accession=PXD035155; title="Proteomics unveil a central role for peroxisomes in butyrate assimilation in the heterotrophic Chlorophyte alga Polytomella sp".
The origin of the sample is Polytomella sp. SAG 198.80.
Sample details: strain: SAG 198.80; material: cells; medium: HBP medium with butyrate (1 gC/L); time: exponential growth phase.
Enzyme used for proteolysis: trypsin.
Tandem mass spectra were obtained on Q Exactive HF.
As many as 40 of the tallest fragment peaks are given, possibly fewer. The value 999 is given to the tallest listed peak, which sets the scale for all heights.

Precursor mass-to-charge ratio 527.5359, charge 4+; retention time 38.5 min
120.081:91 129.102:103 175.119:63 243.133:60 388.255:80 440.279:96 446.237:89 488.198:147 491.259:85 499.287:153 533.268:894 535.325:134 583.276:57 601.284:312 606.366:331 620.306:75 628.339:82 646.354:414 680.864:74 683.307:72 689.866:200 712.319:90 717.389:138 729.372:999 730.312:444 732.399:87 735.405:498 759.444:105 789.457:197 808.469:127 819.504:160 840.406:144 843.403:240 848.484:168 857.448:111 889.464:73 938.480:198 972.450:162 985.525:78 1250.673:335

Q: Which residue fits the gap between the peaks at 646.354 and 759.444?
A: Difference 113.090, in line with leucine or isoleucine (L/I) (residue mass 113.084).

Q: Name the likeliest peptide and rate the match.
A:
* KAALDFLESFKQPVSGVDR (0.99)

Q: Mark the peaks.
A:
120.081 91 imm F
129.102 103 ?
175.119 63 y(1)
243.133 60 ?
388.255 80 ?
440.279 96 ?
446.237 89 y(4)
488.198 147 ?
491.259 85 SFKQ internal
499.287 153 b(5)
533.268 894 y(5)
535.325 134 ?
583.276 57 ?
601.284 312 ?
606.366 331 ?
620.306 75 ?
628.339 82 b(6)-H2O
646.354 414 b(6)
680.864 74 b(12)-H2O^2+
683.307 72 ?
689.866 200 b(12)^2+
712.319 90 ?
717.389 138 ?
729.372 999 ?
730.312 444 ?
732.399 87 ?
735.405 498 ?
759.444 105 b(7)
789.457 197 ?
808.469 127 ?
819.504 160 ?
840.406 144 ?
843.403 240 ?
848.484 168 ?
857.448 111 y(8)
889.464 73 ?
938.480 198 ?
972.450 162 ?
985.525 78 ?
1250.673 335 b(11)

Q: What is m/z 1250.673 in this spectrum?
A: The ion at m/z 1250.673 is b(11), corresponding to the first 11 residues (KAALDFLESFK), charge 1+.

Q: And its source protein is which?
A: T-complex protein 1 subunit zeta (PPAR00522_LOCUS15288, A0A7S0VF85, Polytomella parva), residues 128 to 146.

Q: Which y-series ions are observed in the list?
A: y1, y4, y5 and y8.

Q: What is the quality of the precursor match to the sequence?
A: theoretical_mz=527.5350; error=+1.7 ppm.